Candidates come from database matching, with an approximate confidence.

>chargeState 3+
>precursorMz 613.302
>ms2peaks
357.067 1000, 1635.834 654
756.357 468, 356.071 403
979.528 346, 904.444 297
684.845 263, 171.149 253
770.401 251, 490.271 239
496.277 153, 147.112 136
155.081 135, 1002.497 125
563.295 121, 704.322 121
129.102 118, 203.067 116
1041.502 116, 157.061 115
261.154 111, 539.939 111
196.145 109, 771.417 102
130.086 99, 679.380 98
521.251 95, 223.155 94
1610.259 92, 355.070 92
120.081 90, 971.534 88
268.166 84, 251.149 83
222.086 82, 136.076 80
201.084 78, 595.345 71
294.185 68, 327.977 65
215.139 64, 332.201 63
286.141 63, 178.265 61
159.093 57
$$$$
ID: SDPGILDVHSIEQDANK - very likely, 90%
Mods: none; Chemical formula: C77H124N22O30; Calculated mass: 1836.8854 Da; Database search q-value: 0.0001; From protein: Uncharacterized protein LOC113508942 isoform X1 (LOC113508942, A0A7E5X5Q3); Protein positions: 1425-1441; Protein's organism: Trichoplusia ni; Order not fixed by the main ion series: S1-D2, P3-I5, L6-V8, S10-I11, E12-A15
Assignments: y1 (147.112) | y2 (261.154) | y6 (704.322) | y8 (904.444) | y9 (1041.502) | y9(2+) (521.251) | y12(2+) (684.845) | y15 (1635.834) | b2 (203.067) | y1-H2O (129.102) | y1-NH3 (130.086) | PGI internal (268.166) | PGILD internal (496.277) | PGILDV internal (595.345)

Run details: Organisms in this study: Spodoptera frugiperda and Trichoplusia ni. Conditions of this sample: strain: High Five; material: cells; extract: tryptic peptides, high pH reversed-phase prefractionated; method: MaxQuant Andromeda peak list, HCD FTMS. The peptides result from digestion with trypsin. Note that fragments of known charge are reported as if singly charged.